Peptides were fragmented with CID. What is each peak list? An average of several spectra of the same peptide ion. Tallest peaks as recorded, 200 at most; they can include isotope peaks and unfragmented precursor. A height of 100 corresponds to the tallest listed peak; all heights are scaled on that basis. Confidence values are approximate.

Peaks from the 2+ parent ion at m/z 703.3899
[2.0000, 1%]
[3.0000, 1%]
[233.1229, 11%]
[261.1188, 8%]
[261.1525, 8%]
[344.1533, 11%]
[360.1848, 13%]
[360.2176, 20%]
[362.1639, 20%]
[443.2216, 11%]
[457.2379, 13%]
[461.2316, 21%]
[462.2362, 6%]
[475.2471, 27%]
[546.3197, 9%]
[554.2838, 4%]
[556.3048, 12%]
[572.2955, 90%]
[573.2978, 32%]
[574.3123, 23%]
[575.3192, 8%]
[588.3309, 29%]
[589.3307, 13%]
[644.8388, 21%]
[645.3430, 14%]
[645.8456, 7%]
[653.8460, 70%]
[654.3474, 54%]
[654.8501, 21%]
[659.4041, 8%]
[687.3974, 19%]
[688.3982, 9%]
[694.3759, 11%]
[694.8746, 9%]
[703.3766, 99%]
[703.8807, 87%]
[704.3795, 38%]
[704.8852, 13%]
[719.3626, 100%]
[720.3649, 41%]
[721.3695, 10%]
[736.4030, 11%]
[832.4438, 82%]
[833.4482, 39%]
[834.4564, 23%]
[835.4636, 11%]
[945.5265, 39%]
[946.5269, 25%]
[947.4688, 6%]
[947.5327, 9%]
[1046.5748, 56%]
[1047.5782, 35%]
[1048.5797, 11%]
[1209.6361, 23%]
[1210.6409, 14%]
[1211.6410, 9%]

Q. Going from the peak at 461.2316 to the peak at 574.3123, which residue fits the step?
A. The step is 113.0807; leucine or isoleucine (L/I) has residue mass 113.0841 and matches it.

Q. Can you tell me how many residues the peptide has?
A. Residues: 13.

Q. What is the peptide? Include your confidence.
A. {"VPYTLLFPDVGGK": "99%"}

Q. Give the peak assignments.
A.
ion	m/z
internal-PY-CO	233.1229
internal-PY	261.1188
y3	261.1525
internal-PYT-H2O	344.1533
b3	360.1848
y4	360.2176
internal-PYT	362.1639
b4-H2O	443.2216
y5-H2O	457.2379
b4	461.2316
b4 M+1	462.2362
y5	475.2471
a5	546.3197
y6-H2O	554.2838
b5-H2O	556.3048
y6	572.2955
y6 M+1	573.2978
b5	574.3123
b5 M+1	575.3192
internal-PYTLL	588.3309
internal-PYTLL M+1	589.3307
y12-H2O 2+	644.8388
y12-H2O 2+ M+1	645.3430
y12-H2O 2+ M+2	645.8456
y12 2+	653.8460
y12 2+ M+1	654.3474
y12 2+ M+2	654.8501
a6	659.4041
b6	687.3974
b6 M+1	688.3982
prec-H2O 2+	694.3759
prec-H2O 2+ M+1	694.8746
prec 2+	703.3766
prec 2+ M+1	703.8807
prec 2+ M+2	704.3795
prec 2+ M+3	704.8852
y7	719.3626
y7 M+1	720.3649
y7 M+2	721.3695
y8	832.4438
y8 M+1	833.4482
y8 M+2	834.4564
y8 M+3	835.4636
y9	945.5265
y9 M+1	946.5269
y9 M+2	947.5327
y11	1209.6361
y11 M+1	1210.6409
y11 M+2	1211.6410

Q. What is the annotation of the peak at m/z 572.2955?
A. The ion y6 accounts for m/z 572.2955: the last 6 residues (PDVGGK), charge 1+.

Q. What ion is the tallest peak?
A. m/z: 719.3626 | Ion: y7 | Description: the last 7 residues (FPDVGGK), charge 1+

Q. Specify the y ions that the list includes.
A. y3, y4, y5, y6, y7, y8, y9, y11 and y12.

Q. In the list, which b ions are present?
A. b3, b4, b5 and b6.